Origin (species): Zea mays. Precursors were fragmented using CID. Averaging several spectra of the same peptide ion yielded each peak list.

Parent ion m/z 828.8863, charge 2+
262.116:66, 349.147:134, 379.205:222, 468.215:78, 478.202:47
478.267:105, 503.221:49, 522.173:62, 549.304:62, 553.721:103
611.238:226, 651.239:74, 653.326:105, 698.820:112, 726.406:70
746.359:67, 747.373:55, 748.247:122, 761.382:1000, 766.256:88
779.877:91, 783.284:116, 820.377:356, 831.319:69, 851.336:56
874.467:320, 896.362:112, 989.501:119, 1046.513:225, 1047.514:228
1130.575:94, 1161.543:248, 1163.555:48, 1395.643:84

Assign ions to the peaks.
262.116 → b(2)+
349.147 → b(3)+
379.205 → y(3)+
478.202 → b(4)-H2O+
478.267 → y(4)+
549.304 → y(5)+
611.238 → b(5)+
651.239 → b(6)-NH3+
761.382 → y(7)+
766.256 → b(7)-NH3+
783.284 → b(7)+
820.377 → prec-NH3++
874.467 → y(8)+
896.362 → b(8)+
989.501 → y(9)+
1046.513 → y(10)+
1047.514 → y(10)+ 13C
1161.543 → y(11)+
1395.643 → y(13)+

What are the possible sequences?
FNSFDGDLPDAVFGR
Posterior probability: 99%

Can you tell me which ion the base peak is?
The peak at m/z 761.382 comes from y(7)+, that is, the last 7 residues (PDAVFGR), charge 1+.

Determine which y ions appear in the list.
y3, y4, y5, y7, y8, y9, y10, y11 and y13.

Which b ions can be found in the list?
b2, b3, b5, b7 and b8.